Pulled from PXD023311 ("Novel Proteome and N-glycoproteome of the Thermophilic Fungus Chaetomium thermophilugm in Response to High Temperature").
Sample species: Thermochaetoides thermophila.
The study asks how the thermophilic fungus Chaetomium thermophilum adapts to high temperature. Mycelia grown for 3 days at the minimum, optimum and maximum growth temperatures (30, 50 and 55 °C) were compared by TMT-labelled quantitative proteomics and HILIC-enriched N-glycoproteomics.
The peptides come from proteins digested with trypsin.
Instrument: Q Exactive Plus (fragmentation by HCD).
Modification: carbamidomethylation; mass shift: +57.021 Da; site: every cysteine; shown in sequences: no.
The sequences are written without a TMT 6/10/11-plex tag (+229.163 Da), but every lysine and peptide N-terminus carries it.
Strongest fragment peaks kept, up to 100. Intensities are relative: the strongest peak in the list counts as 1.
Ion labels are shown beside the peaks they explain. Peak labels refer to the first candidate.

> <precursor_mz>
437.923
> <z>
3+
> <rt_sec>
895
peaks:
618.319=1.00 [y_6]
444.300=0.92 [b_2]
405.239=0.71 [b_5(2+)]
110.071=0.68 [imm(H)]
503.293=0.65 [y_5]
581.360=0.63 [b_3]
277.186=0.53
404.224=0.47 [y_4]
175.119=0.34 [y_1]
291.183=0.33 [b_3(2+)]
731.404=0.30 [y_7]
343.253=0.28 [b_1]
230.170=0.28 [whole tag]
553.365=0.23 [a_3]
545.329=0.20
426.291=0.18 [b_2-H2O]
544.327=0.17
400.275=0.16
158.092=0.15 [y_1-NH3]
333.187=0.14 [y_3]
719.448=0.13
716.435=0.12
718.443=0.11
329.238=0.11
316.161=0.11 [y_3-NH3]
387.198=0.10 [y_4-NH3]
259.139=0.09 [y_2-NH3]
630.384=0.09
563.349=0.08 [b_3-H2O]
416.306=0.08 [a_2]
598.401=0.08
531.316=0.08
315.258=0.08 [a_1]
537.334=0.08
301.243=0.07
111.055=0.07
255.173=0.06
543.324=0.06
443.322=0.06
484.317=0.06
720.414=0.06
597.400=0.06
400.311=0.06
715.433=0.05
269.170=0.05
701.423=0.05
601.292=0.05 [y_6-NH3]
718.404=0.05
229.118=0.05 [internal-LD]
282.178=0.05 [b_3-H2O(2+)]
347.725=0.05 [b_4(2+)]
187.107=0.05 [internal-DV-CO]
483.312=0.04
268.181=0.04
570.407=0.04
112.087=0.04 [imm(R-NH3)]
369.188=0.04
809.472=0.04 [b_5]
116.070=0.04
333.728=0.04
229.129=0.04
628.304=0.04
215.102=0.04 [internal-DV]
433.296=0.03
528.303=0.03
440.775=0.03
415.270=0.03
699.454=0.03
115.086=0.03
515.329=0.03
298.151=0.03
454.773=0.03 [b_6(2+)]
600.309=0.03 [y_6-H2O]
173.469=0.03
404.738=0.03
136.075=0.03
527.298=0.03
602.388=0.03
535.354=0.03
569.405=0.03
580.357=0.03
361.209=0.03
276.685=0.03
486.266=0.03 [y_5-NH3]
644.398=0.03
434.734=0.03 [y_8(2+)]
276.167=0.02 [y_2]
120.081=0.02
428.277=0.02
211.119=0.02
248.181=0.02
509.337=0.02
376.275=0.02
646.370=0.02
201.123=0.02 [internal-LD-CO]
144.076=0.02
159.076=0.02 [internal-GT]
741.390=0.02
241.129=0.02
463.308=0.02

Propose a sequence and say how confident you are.
LTHLDVAGTR - confident, 99%

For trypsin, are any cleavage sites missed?
The peptide contains none.